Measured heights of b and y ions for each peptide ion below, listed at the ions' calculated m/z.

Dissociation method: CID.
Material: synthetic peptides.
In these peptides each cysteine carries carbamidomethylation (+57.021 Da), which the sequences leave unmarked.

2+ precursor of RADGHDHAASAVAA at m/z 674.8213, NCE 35
343.172  60 <b3>; 395.173  10 <b7++>;
400.194  30 <b4>; 430.692  40 <b8++>;
466.210  50 <b9++>; 489.267  30 <y6>;
503.739  10 <y11++>; 509.726  50 <b10++>;
537.253  150 <b5>; 545.245  360 <b11++>;
560.304  10 <y7>; 594.779  949 <b12++>;
596.771  20 <y13++>; 630.297  999 <b13++>;
652.280  160 <b6>; 697.363  30 <y8>;
789.339  40 <b7>; 812.390  20 <y9>;
860.376  110 <b8>; 931.413  60 <b9>;
1006.470  90 <y11>; 1089.482  30 <b11>

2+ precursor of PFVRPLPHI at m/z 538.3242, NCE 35
245.128  90 <b2>; 250.653  10 <b4++>;
269.161  80 <y2>; 299.179  30 <b5++>;
344.197  20 <b3>; 355.721  30 <b6++>;
366.214  300 <y3>; 404.247  230 <b7++>;
416.264  30 <y7++>; 472.777  999 <b8++>;
489.798  60 <y8++>; 500.298  120 <b4>;
576.350  70 <y5>; 597.351  30 <b5>;
710.435  500 <b6>; 732.452  40 <y6>;
807.488  110 <b7>; 831.520  110 <y7>;
944.547  40 <b8>; 978.588  30 <y8>

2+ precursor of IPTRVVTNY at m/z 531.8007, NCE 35
182.081  80 <y1>; 211.144  30 <b2>;
296.124  170 <y2>; 333.719  50 <b6++>;
376.208  30 <y6++>; 397.172  280 <y3>;
441.264  160 <b8++>; 468.293  40 <b4>;
475.259  999 <y8++>; 496.240  50 <y4>;
567.361  90 <b5>; 595.309  10 <y5>;
666.430  649 <b6>; 751.410  40 <y6>;
767.477  290 <b7>; 852.457  140 <y7>;
881.520  190 <b8>; 949.510  150 <y8>